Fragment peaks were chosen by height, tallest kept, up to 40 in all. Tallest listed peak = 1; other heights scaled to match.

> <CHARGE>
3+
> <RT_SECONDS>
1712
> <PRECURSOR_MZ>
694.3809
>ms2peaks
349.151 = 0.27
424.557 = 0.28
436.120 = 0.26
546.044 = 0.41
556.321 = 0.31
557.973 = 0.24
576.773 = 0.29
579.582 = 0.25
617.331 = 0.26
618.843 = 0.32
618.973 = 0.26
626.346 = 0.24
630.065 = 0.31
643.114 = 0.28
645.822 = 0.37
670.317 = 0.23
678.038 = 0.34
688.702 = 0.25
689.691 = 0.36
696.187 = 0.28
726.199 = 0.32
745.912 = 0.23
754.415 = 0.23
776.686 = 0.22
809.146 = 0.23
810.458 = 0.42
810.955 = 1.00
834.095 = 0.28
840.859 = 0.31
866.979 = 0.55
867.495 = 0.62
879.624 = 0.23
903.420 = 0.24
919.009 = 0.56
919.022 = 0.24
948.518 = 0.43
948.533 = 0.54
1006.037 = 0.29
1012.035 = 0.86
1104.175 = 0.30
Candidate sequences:
  ANYILFKGKWKKPFDPE [high, 90%]
Modified residues: none; Monoisotopic mass: 2080.1146 Da; Precursor mass error: +3.0 ppm; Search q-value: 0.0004; Neutral mass: 2080.121 Da; Residues the ladder does not order: A1-N2, L5-D15, P16-E17
Fragment annotation: 810.46 is y13++, 866.98 is y14++, 948.52 is y15++, 349.15 is b3, 919.01 is b15++, 688.70 is prec-NH3+++

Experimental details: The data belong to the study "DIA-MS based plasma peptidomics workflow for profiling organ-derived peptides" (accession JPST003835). In terms of species, the sample is from Mus musculus. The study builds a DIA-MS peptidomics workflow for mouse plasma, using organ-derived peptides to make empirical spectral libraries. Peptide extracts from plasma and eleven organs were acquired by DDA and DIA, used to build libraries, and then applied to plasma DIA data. Sample conditions: material: liver; extract: endogenous peptide extract. The analysis was done without digesting the sample with a protease. Instrument for these spectra: timsTOF HT.